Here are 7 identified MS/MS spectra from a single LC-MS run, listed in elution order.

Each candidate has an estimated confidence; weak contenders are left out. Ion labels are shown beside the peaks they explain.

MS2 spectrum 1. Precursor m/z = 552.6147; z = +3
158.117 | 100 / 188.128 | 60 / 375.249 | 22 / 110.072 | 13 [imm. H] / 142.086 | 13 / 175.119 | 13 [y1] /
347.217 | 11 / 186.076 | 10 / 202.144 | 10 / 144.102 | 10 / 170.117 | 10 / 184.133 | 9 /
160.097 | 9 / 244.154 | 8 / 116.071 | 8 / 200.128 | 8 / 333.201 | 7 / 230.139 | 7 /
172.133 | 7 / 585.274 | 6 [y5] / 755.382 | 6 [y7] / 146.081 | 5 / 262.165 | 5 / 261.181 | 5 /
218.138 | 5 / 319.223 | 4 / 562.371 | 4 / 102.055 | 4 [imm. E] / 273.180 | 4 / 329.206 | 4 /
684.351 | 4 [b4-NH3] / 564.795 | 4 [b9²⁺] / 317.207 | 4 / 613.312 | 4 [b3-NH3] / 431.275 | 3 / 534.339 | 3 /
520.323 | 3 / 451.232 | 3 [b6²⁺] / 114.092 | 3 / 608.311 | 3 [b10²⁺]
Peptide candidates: {"[+229.1629]-DREAAEGLGSHER": "90%"}
Chemical formula: C64[13C]4H111N22[15N]O25
Theoretical neutral mass: 1654.8226 Da
Intensity explained: 14%
Bonds covered: 5 of 12
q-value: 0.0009
Protein match: Calpain-2 catalytic subunit (Capn2, O08529)

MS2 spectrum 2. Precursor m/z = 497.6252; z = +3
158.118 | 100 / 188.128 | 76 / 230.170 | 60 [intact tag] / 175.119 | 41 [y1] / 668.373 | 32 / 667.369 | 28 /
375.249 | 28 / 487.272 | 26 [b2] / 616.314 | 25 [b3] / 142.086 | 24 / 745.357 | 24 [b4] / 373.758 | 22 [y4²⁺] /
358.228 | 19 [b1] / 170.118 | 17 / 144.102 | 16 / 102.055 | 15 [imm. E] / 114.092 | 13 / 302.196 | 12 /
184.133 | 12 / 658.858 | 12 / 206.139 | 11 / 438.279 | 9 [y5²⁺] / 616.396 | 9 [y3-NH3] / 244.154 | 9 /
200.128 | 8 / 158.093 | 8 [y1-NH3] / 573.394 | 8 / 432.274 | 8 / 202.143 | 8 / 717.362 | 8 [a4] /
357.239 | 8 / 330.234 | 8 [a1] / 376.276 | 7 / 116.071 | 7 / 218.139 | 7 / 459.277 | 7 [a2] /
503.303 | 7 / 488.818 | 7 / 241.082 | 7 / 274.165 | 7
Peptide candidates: {"[+229.1629]-QEEELTK[+229.1629]R": "99%"}
Chemical formula: C58[13C]8H113N15[15N]2O21
Theoretical neutral mass: 1489.8506 Da
Intensity explained: 37%
Bonds covered: 5 of 7
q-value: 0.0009
Protein match: UBX domain-containing protein 4 (Ubxn4, Q8VCH8)

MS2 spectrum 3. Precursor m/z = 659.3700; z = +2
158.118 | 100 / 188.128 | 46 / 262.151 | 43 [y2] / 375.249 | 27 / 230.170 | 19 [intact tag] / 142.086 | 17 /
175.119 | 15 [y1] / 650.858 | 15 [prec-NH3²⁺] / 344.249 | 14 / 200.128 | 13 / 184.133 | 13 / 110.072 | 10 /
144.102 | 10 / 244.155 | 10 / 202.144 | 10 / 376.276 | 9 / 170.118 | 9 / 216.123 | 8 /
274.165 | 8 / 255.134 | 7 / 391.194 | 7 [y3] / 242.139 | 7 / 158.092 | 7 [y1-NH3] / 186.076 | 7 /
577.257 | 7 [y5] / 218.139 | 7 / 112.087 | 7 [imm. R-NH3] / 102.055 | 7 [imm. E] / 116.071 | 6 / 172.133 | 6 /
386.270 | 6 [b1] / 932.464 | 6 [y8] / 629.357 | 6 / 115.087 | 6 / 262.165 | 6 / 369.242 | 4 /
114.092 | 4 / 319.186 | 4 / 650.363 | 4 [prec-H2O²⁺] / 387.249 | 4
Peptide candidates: {"[+229.1629]-RLLEGEESR": "99%"}
Chemical formula: C52[13C]4H97N16[15N]O19
Theoretical neutral mass: 1316.7251 Da
Intensity explained: 27%
Bonds covered: 5 of 8
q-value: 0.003

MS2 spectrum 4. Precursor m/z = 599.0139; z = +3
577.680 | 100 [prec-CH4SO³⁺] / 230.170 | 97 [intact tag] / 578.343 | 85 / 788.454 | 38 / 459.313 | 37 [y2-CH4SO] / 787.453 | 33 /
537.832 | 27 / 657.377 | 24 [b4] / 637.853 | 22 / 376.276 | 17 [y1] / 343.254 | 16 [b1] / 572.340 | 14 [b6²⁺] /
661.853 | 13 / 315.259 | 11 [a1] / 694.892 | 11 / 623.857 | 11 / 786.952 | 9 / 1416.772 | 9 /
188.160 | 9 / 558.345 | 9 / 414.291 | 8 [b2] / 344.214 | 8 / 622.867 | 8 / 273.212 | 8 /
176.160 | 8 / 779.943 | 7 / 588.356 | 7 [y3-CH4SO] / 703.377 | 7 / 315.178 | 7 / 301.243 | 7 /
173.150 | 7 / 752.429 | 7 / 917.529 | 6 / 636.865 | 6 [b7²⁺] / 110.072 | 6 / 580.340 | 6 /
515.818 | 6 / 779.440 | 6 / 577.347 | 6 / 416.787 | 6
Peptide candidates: {"[+229.1629]-LAQDK[+229.1629]EEM[+15.9949]K[+229.1629]": "90%"}
Chemical formula: C69[13C]12H138N15[15N]3O24S
Theoretical neutral mass: 1794.0166 Da
Intensity explained: 47%
Bonds covered: 6 of 8
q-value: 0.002
Protein match: Golgin subfamily A member 2 (Golga2, Q921M4)

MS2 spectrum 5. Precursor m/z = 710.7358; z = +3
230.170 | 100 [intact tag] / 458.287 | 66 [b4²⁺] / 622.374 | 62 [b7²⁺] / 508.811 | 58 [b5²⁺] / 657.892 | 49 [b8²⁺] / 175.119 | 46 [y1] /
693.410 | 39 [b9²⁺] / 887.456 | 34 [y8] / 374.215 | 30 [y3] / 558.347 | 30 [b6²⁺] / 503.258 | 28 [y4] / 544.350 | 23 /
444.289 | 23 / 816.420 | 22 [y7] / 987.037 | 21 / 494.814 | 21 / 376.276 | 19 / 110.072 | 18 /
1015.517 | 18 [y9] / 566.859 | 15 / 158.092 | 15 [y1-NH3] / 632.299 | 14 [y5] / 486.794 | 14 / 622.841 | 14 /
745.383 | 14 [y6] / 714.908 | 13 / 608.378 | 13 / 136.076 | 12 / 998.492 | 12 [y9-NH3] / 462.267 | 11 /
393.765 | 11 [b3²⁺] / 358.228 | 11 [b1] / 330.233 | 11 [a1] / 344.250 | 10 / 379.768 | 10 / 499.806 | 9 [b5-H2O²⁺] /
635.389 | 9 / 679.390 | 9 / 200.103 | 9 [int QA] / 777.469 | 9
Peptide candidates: {"[+229.1629]-QK[+229.1629]AETVQAALEEAQR": "99%"}
Chemical formula: C85[13C]8H158N24[15N]2O30
Theoretical neutral mass: 2129.1846 Da
Intensity explained: 72%
Bonds covered: 12 of 14
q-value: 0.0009
Protein match: Laminin subunit beta-2 (Lamb2, Q61292)

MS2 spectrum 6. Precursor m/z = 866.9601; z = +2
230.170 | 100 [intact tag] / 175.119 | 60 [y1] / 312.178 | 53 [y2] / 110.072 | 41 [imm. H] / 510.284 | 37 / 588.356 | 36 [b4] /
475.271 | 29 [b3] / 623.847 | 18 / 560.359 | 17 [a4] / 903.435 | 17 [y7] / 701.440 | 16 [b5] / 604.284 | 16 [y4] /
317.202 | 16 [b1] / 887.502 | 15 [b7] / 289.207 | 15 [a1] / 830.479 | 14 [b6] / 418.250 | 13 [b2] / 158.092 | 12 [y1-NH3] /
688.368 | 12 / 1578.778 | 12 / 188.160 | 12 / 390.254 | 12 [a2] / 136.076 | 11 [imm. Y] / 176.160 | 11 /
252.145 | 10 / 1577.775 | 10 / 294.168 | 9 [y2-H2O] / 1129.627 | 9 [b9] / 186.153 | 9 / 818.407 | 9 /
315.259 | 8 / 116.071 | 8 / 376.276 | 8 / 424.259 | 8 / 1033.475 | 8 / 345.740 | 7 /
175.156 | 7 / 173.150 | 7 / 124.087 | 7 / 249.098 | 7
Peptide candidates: {"[+229.1629]-STGLIEGLEYEHR": "99%"}
Chemical formula: C73[13C]4H122N19[15N]O25
Theoretical neutral mass: 1731.8995 Da
Intensity explained: 70%
Bonds covered: 10 of 12
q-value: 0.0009
Protein match: Titin (Ttn, A2ASS6)

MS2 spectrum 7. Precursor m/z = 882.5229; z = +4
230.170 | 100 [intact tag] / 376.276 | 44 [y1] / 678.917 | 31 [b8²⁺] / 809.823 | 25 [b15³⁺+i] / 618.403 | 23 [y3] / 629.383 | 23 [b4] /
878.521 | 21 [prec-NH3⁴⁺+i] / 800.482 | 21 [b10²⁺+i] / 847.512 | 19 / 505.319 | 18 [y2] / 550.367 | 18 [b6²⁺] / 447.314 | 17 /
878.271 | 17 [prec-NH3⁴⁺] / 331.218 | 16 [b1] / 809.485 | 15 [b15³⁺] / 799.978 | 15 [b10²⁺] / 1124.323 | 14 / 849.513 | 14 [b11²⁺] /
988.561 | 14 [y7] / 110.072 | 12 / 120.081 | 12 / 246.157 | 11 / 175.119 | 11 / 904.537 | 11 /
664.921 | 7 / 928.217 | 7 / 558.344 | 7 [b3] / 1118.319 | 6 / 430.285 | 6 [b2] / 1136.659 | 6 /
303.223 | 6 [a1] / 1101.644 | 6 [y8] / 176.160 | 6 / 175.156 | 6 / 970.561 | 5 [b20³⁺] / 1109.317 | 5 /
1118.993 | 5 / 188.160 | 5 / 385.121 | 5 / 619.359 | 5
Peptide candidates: {"[+229.1629]-TVQALK[+229.1629]QEIEVLK[+229.1629]EEIGNAQLEK[+229.1629]": "90%"}
Chemical formula: C146[13C]16H276N34[15N]4O47
Theoretical neutral mass: 3526.0793 Da
Intensity explained: 72%
Bonds covered: 13 of 22
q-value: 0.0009
Protein match: Kinectin (Ktn1, Q61595)

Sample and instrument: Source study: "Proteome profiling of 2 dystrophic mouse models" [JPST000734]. The sample comes from Mus musculus. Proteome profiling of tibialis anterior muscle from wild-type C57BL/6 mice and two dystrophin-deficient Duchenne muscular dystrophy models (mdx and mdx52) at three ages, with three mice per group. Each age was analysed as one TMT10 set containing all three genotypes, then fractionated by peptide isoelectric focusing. Sample conditions: strain: C57BL/6 background; material: tibialis anterior muscle; health: mixed: healthy and Duchenne muscular dystrophy models; multiplexed genotypes: wild type, mdx, mdx52 (3 mice each); fraction: IEF fraction 68. Proteins were digested with trypsin. Instrument: Q Exactive; fragmentation: HCD.